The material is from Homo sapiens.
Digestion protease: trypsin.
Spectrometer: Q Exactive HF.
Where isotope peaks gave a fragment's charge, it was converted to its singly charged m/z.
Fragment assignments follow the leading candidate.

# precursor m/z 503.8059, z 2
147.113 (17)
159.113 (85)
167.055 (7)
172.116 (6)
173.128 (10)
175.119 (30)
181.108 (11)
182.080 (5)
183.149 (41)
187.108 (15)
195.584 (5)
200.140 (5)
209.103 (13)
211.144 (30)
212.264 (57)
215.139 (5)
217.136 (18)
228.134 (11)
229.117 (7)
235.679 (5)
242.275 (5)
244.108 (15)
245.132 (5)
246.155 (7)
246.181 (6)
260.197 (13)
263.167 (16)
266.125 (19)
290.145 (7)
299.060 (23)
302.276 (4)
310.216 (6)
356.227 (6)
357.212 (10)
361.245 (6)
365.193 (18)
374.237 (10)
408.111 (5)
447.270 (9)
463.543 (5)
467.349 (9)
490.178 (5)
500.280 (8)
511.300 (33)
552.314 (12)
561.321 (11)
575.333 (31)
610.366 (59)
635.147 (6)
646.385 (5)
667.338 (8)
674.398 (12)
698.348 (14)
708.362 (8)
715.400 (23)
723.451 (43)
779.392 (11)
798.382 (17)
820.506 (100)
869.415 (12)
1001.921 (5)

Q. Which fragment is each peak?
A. 820.506 y7 | 159.113 a2 | 610.366 y5 | 723.451 y6 | 511.300 y4 | 575.333 internal PLVHQ | 365.193 internal VHQ | 147.113 y1 | 187.108 b2 | 674.398 internal PLVHQV | 374.237 y3 | 357.212 y3-17 | 447.270 internal PLVH | 356.227 y3-18 | 246.181 y2

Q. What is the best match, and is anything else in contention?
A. SVPLVHQVK
Match confidence: 0.99

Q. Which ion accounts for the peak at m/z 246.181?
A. The annotation at m/z 246.181 is y2, which stands for the last 2 residues (VK), charge 1+.